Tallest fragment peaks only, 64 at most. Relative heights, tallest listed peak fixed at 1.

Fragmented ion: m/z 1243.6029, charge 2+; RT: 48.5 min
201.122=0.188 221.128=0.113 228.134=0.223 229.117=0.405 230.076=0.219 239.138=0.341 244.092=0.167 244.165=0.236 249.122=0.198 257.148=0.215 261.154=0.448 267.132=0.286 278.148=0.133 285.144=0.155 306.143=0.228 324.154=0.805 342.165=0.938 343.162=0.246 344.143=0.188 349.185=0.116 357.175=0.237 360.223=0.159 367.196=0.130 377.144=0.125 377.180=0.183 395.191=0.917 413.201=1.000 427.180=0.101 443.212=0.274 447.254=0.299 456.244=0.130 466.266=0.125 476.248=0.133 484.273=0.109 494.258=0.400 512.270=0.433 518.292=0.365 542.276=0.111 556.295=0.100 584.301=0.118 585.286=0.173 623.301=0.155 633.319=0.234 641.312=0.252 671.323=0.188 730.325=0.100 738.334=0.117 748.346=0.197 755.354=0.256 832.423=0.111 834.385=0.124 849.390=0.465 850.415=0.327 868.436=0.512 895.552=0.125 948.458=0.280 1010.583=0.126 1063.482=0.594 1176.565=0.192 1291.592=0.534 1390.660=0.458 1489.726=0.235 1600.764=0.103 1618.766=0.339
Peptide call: [Acetyl]-ELGAVENIEVVDIDVTDDASVNK, high
Modifications: acetylation on the N-terminus
Monoisotopic mass: 2485.2072 Da
Error: -6.4 ppm
Intensity explained: 78%
Bond coverage: 20 of 22
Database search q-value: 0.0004
Protein: Short-chain dehydrogenase/reductase SDR (Fjoh_3192, A5FF05)
Assigned peaks:
mz,ion
261.154,y2
360.223,y3
447.254,y4
518.292,y5
633.319,y6
748.346,y7
849.390,y8
948.458,y9
1063.482,y10
1176.565,y11
1291.592,y12
1390.660,y13
1489.726,y14
1618.766,y15
285.144,b2
342.165,b3
413.201,b4
512.270,b5
641.312,b6
755.354,b7
868.436,b8
730.325,y7-H2O
1600.764,y15-H2O
267.132,b2-H2O
324.154,b3-H2O
395.191,b4-H2O
494.258,b5-H2O
623.301,b6-H2O
738.334,b7-NH3
257.148,a2
484.273,a5
201.122,int(VT)
228.134,int(NI)
229.117,int(VE)
244.092,int(EN)
343.162,int(VEN)
344.143,int(DID)
357.175,int(ENI)
443.212,int(EVVD)
456.244,int(VENI)

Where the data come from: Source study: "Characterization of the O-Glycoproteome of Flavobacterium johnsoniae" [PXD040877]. Taxonomy: Flavobacterium johnsoniae UW101. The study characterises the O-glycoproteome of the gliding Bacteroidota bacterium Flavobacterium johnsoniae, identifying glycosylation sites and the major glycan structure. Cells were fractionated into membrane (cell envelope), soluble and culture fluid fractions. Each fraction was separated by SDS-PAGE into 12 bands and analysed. Conditions of this sample: strain: UW101; material: soluble fraction; extract: SDS-PAGE gel bands, trypsin digest. Enzyme: trypsin. For these measurements the instrument was Orbitrap Fusion Lumos.